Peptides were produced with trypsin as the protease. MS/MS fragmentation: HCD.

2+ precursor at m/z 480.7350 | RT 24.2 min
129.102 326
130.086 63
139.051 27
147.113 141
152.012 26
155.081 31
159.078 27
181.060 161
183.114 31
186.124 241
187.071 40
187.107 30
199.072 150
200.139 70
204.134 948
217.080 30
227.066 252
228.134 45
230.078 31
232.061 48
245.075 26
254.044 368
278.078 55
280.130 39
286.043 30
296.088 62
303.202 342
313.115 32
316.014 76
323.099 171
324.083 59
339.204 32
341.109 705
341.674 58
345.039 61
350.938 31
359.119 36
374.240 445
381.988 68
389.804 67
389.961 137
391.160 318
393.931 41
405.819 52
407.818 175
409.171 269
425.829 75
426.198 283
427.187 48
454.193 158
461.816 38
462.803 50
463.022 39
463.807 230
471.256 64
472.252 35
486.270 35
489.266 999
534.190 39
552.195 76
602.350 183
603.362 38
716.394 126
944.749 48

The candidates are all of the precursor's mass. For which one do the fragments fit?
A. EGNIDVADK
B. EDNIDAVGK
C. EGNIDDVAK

Which one? B, EDNIDAVGK.

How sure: 99%
Ions assigned:
147.11 → y1
204.13 → y2
303.20 → y3
374.24 → y4
489.27 → y5
602.35 → y6
716.39 → y7
245.08 → b2
359.12 → b3
129.10 → y1-H2O
130.09 → y1-NH3
186.12 → y2-H2O
187.11 → y2-NH3
471.26 → y5-H2O
227.07 → b2-H2O
341.11 → b3-H2O
454.19 → b4-H2O
217.08 → a2
159.08 → internal DA-CO
187.07 → internal DA
200.14 → internal NI-CO
228.13 → internal NI
230.08 → internal DN